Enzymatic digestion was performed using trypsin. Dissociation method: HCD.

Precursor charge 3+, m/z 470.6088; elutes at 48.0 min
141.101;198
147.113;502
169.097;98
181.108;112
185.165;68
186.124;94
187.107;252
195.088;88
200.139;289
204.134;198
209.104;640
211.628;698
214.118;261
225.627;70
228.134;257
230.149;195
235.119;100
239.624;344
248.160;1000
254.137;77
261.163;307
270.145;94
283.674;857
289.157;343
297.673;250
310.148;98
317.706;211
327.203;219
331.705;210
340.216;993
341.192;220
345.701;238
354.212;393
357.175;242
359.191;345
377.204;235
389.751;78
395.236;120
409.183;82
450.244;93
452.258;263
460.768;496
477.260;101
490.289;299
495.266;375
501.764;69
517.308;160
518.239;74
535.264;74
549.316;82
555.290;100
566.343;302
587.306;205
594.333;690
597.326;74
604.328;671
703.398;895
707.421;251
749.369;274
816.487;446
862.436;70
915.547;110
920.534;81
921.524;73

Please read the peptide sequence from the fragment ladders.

With m/z 470.6088 and charge 3+, the precursor has a neutral mass of 1408.805 Da.

y series, C-terminal end first, starting from the mass of water plus a proton (19.018):
y1 147.113: +128.095 = K
y2 248.160: +101.047 = T
y3 377.204: +129.044 = E
y4 490.289: +113.085 = L/I
y5 604.328: +114.039 = N
y6 703.398: +99.070 = V
y7 816.487: +113.089 = L/I
y8 915.547: +99.060 = V
Subtract the last y ion from the whole peptide (MH+): 494.26 = unidentified residues

b ladder, read from the N-terminal end, beginning with a proton (1.007):
b2 209.104: +208.097 = a gap (could be A + H, in either order)
b3 310.148: +101.044 = T
b4 495.266: +185.118 = K(+57.02)
b5 594.333: +99.067 = V
b6 707.421: +113.088 = L/I
b8 920.534: +213.113 = a gap (could be G + R, or N + V, in either order)

Result: (208.097 Da)TK[Carbamidomethyl]VLVNLETK, incomplete where a mass is shown. Leu and Ile weigh the same, so both are written L.

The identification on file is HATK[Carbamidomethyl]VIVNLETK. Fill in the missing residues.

208.097: HA, 208.096 by calculation
The peptide's calculated mass is 1408.804 Da.

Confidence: very likely
Annotation:
y1	147.113
a2	181.108
VN-CO internal	186.124
NL-CO internal	200.139
b2	209.104
VN internal	214.118
NL internal	228.134
y2-H2O	230.149
b4-NH3++	239.624
y2	248.160
b5-NH3++	289.157
b5++	297.673
b3	310.148
IVN internal	327.203
b6-NH3++	345.701
b6++	354.212
NLE internal	357.175
y3-H2O	359.191
y3	377.204
b7-NH3++	395.236
b8-NH3++	452.258
b8++	460.768
b4-H2O	477.260
y4	490.289
b4	495.266
b9++	517.308
a5	566.343
y5-NH3	587.306
b5	594.333
y5	604.328
y6	703.398
b6	707.421
y7	816.487
y8	915.547
b8	920.534